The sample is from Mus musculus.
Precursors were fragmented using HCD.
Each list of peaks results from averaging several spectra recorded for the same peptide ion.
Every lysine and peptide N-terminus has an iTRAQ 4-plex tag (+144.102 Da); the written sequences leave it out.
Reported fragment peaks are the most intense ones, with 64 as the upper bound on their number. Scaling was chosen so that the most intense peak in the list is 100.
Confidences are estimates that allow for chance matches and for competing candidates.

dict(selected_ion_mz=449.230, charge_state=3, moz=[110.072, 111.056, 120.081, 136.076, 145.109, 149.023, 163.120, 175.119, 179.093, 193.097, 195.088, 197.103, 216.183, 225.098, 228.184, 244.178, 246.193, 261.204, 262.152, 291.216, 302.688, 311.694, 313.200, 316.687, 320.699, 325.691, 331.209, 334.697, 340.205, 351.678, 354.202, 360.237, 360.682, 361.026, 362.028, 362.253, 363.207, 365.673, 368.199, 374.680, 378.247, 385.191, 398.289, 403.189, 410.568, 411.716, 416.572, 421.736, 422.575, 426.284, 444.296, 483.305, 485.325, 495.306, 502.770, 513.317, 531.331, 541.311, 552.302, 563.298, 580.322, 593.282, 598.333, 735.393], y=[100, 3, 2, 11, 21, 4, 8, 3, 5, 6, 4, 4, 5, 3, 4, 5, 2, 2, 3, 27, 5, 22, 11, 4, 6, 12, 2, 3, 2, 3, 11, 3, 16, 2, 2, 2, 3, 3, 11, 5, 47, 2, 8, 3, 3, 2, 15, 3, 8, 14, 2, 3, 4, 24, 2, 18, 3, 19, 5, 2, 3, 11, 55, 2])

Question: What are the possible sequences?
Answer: {"VS[Phospho]LSHGYSK": "90%", "VSLS[Phospho]HGYSK": "5%"}

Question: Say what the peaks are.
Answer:
y1 +K 291.216
y2 +S 378.247
y3 +Y 541.311
y4 +G 598.333
y5 +H 735.393
y5++ 368.199
y6++ +S 411.716
b1 +V 244.178
b5++ 374.680
b6++ +G 403.189
y2-H2O 360.237
y3-H2O++ 262.152
y4-H2O 580.322
y8-H3PO4++ 502.770
b2-H3PO4 313.200
b3-H3PO4 426.284
b4-H3PO4 513.317
b4-H2O 593.282
b5-H3PO4++ 325.691
b5-H2O++ 365.673
b6-H3PO4++ 354.202
a1 216.183
prec-H3PO4+++ 416.572
int HG 195.088
int SH-CO 197.103
int SH 225.098
immonium H 110.072
immonium Y 136.076
intact tag 145.109

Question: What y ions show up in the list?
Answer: y1, y2, y3, y4, y5 and y6.

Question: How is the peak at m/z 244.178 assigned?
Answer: m/z: 244.178 | Ion: b1 | Description: the first residue (V), charge 1+